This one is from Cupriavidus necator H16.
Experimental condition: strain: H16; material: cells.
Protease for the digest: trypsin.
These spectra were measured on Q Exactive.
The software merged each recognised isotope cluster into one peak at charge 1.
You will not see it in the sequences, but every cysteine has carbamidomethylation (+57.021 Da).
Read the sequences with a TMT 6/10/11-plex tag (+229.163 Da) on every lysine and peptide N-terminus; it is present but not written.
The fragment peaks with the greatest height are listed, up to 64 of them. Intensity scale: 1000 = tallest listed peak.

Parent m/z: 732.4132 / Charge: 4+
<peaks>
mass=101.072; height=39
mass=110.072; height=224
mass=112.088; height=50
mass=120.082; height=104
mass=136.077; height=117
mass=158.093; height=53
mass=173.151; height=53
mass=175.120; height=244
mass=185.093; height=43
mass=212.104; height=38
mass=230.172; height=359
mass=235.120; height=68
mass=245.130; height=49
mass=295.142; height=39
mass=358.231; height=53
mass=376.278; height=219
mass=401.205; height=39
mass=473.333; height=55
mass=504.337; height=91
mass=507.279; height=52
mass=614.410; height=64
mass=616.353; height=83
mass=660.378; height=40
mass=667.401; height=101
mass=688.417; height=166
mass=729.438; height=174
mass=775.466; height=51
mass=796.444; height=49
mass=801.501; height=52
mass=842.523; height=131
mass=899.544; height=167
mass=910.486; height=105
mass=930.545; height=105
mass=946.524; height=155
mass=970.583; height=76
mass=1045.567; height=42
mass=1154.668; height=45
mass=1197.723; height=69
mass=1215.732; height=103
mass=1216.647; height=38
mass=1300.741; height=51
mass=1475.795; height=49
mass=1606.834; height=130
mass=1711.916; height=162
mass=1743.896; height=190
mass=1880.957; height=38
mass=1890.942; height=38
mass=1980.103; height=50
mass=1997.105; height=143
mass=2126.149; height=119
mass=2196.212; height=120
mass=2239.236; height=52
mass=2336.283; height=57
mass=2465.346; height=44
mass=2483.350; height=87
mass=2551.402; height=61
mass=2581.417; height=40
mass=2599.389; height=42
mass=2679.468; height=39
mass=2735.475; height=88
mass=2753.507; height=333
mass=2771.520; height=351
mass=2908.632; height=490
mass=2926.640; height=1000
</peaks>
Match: QLANW(ox)KPNAERVDEIPFVVAR (prob. 70%)
Neutral mass: 2925.624 Da
Marked peaks:
<peaks>
mass=101.072; height=39; annotation=imm(Q)
mass=110.072; height=224; annotation=unknown
mass=112.088; height=50; annotation=imm(R-NH3)
mass=120.082; height=104; annotation=imm(F)
mass=136.077; height=117; annotation=unknown
mass=158.093; height=53; annotation=y1-NH3
mass=173.151; height=53; annotation=unknown
mass=175.120; height=244; annotation=y1
mass=185.093; height=43; annotation=unknown
mass=212.104; height=38; annotation=unknown
mass=230.172; height=359; annotation=tag ion
mass=235.120; height=68; annotation=unknown
mass=245.130; height=49; annotation=unknown
mass=295.142; height=39; annotation=unknown
mass=358.231; height=53; annotation=b1
mass=376.278; height=219; annotation=unknown
mass=401.205; height=39; annotation=unknown
mass=473.333; height=55; annotation=unknown
mass=504.337; height=91; annotation=unknown
mass=507.279; height=52; annotation=unknown
mass=614.410; height=64; annotation=unknown
mass=616.353; height=83; annotation=unknown
mass=660.378; height=40; annotation=unknown
mass=667.401; height=101; annotation=unknown
mass=688.417; height=166; annotation=y6
mass=729.438; height=174; annotation=unknown
mass=775.466; height=51; annotation=unknown
mass=796.444; height=49; annotation=unknown
mass=801.501; height=52; annotation=y7
mass=842.523; height=131; annotation=unknown
mass=899.544; height=167; annotation=unknown
mass=910.486; height=105; annotation=unknown
mass=930.545; height=105; annotation=y8
mass=946.524; height=155; annotation=unknown
mass=970.583; height=76; annotation=unknown
mass=1045.567; height=42; annotation=y9
mass=1154.668; height=45; annotation=unknown
mass=1197.723; height=69; annotation=b6-H2O
mass=1215.732; height=103; annotation=b6
mass=1216.647; height=38; annotation=unknown
mass=1300.741; height=51; annotation=y11
mass=1475.795; height=49; annotation=unknown
mass=1606.834; height=130; annotation=unknown
mass=1711.916; height=162; annotation=y15
mass=1743.896; height=190; annotation=unknown
mass=1880.957; height=38; annotation=unknown
mass=1890.942; height=38; annotation=unknown
mass=1980.103; height=50; annotation=unknown
mass=1997.105; height=143; annotation=b13
mass=2126.149; height=119; annotation=b14
mass=2196.212; height=120; annotation=unknown
mass=2239.236; height=52; annotation=b15
mass=2336.283; height=57; annotation=b16
mass=2465.346; height=44; annotation=b17-H2O
mass=2483.350; height=87; annotation=b17
mass=2551.402; height=61; annotation=y20-H2O
mass=2581.417; height=40; annotation=unknown
mass=2599.389; height=42; annotation=unknown
mass=2679.468; height=39; annotation=unknown
mass=2735.475; height=88; annotation=unknown
mass=2753.507; height=333; annotation=unknown
mass=2771.520; height=351; annotation=unknown
mass=2908.632; height=490; annotation=unknown
mass=2926.640; height=1000; annotation=parent
</peaks>